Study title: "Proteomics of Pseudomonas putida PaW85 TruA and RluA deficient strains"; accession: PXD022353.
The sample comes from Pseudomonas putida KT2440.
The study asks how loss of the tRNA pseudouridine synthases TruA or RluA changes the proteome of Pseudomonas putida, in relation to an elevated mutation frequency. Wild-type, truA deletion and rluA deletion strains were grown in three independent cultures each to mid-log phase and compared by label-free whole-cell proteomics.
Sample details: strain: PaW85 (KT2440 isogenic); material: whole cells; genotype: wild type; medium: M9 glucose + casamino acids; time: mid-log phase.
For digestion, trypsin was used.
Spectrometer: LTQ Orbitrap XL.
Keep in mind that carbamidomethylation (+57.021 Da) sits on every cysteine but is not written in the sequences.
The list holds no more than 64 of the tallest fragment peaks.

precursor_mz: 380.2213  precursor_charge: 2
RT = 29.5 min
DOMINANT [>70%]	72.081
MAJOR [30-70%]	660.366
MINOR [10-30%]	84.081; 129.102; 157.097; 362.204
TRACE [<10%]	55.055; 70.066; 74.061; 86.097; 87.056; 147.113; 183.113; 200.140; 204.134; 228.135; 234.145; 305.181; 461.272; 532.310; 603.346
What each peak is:
| m/z | ion |
|---|---|
| 72.08 | imm V |
| 74.06 | imm T |
| 84.08 | imm K-NH3 |
| 129.10 | a2 |
| 147.11 | y1 |
| 157.10 | b2 |
| 200.14 | a3 |
| 204.13 | y2 |
| 228.14 | b3 |
| 305.18 | y3 |
| 362.20 | y4 |
| 461.27 | y5 |
| 532.31 | y6 |
| 603.35 | y7 |
| 660.37 | y8 |
Top hit: VGAAVGTGK
Confidence in the match: 99%
Modifications: none
Calculated mass: 758.4287 Da
Intensity explained: 90%
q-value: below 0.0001
From protein: Inosine-5'-monophosphate dehydrogenase (guaB, Q88P22)
Residues: 219-227
Measured neutral mass: 758.428 Da